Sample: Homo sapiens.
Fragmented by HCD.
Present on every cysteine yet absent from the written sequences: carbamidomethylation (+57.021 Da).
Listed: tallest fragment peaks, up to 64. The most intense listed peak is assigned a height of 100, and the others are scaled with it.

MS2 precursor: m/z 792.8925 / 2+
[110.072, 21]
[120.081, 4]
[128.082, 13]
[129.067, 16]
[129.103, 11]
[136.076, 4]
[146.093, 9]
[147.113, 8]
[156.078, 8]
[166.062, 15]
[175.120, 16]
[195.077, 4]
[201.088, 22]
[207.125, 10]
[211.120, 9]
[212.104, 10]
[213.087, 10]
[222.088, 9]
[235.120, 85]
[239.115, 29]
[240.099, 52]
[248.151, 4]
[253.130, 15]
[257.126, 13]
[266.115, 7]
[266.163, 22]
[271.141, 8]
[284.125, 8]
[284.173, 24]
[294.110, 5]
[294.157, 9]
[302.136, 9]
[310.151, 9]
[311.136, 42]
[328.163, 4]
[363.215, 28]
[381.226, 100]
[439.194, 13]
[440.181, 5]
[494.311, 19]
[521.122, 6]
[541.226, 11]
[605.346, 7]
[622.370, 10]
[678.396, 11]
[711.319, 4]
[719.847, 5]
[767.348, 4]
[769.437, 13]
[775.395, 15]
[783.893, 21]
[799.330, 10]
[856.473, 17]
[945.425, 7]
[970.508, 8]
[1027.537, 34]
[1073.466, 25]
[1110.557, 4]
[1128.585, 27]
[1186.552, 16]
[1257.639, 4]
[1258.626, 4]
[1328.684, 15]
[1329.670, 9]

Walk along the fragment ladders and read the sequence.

For precursor m/z 792.8925 and charge 2+: neutral mass 1583.770 Da.

y-ion series, C-terminus onward, starting at 19.018 (water plus a proton):
y1 147.113: +128.095 = K
y2 284.173: +137.060 = H
y3 381.226: +97.053 = P
y4 494.311: +113.085 = L/I
y5 622.370: +128.059 = Q
y6 769.437: +147.067 = F
y7 856.473: +87.036 = S
y8 970.508: +114.035 = N
y9 1027.537: +57.029 = G
y10 1128.585: +101.048 = T
y11 1257.639: +129.054 = E
MH+ exceeds the last y ion by 327.14, corresponding to unidentified residues

The b ladder begins at 1.007 (a proton) and is read from the N-terminus:
b2 257.126: +256.119 = possibly Q + Q
b3 328.163: +71.037 = A

Partial sequence: [gap 256.119]AETGNSFQLPHK. Mass does not tell L from I, so L stands for either.

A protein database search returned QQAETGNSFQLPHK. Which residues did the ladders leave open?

256.119 Da is QQ, whose residues add up to 256.117.
Its calculated mass is 1583.769 Da, and the precursor gives 1583.770.

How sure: confident
Fragment ions: 381.226 [y3], 235.120 [int(PH)], 240.099 [b2-NH3], 311.136 [b3-NH3], 1027.537 [y9], 239.115 [b2-H2O], 363.215 [y3-H2O], 1128.585 [y10], 1073.466 [b10-H2O], 284.173 [y2], 201.088 [int(AE)], 266.163 [y2-H2O], 783.893 [parent-H2O(2+)], 110.072 [immonium H], 494.311 [y4], 856.473 [y7], 1186.552 [b11-H2O], 439.194 [b4-H2O], 769.437 [y6], 257.126 [b2], 129.103 [y1-H2O], 541.226 [b5-NH3], 799.330 [b8-NH3], 207.125 [int(PH-CO)], 622.370 [y5], 302.136 [int(AET)], 310.151 [b3-H2O], 970.508 [y8], 147.113 [y1], 284.125 [int(AET-H2O)], 605.346 [y5-NH3], 440.181 [b4-NH3], 719.847 [b13(2+)], 1257.639 [y11], 328.163 [b3], 120.081 [immonium F]